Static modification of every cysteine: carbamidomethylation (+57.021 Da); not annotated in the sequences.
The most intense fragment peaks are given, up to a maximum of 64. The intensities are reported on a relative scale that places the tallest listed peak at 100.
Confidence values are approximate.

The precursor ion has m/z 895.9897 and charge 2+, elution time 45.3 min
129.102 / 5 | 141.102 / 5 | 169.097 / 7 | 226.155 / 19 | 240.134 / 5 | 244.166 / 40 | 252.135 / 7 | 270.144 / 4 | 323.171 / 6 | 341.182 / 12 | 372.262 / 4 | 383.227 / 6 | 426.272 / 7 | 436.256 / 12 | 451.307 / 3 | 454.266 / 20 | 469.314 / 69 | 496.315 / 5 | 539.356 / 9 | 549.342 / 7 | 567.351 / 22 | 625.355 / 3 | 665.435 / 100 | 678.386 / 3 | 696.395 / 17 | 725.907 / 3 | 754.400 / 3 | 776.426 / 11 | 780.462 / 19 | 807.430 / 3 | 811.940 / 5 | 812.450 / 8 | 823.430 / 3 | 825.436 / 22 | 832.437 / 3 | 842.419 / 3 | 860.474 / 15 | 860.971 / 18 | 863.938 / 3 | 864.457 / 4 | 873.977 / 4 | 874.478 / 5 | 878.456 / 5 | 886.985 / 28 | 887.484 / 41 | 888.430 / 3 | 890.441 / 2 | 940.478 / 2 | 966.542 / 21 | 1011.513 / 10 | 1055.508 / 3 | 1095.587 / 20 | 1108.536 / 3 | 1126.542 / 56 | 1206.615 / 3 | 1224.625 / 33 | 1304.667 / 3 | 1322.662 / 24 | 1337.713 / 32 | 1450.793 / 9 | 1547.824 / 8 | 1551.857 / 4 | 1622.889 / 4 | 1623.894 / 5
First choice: APATLLEEWDPVPKPK
Reliability: confident
Elemental formula: C84H131N19O24
Calculated mass: 1789.9614 Da
Error: +1.9 ppm
Matched intensity: 94%
Cleavages seen: 13 of 15
Observed mass: 1789.965 Da
Assigned peaks: y1-H2O at 129.102, a2 at 141.102, b2 at 169.097, y2-H2O at 226.155, b3 at 240.134, y2 at 244.166, PAT-H2O internal at 252.135, PAT internal at 270.144, b4-H2O at 323.171, b4 at 341.182, y3 at 372.262, PATL internal at 383.227, a5 at 426.272, b5-H2O at 436.256, b5 at 454.266, y4 at 469.314, PATLL internal at 496.315, a6 at 539.356, b6-H2O at 549.342, b6 at 567.351, PATLLE internal at 625.355, y6 at 665.435, b7-H2O at 678.386, b7 at 696.395, y12²⁺ at 725.907, y13²⁺ at 776.426, y7 at 780.462, b8-H2O at 807.430, y14²⁺ at 811.940, b8 at 825.436, y15²⁺ at 860.474, y15²⁺ M+1 at 860.971, precursor-H2O²⁺ at 886.985, precursor-NH3²⁺ at 887.484, y8 at 966.542, b9 at 1011.513, y9 at 1095.587, b10-H2O at 1108.536, b10 at 1126.542, y10-H2O at 1206.615, y10 at 1224.625, b12-H2O at 1304.667, b12 at 1322.662, y11 at 1337.713, y12 at 1450.793, b14 at 1547.824, y13 at 1551.857, y14 at 1622.889, y14 M+1 at 1623.894

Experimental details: Fragmentation was done with HCD. Origin: chemical peptide synthesis.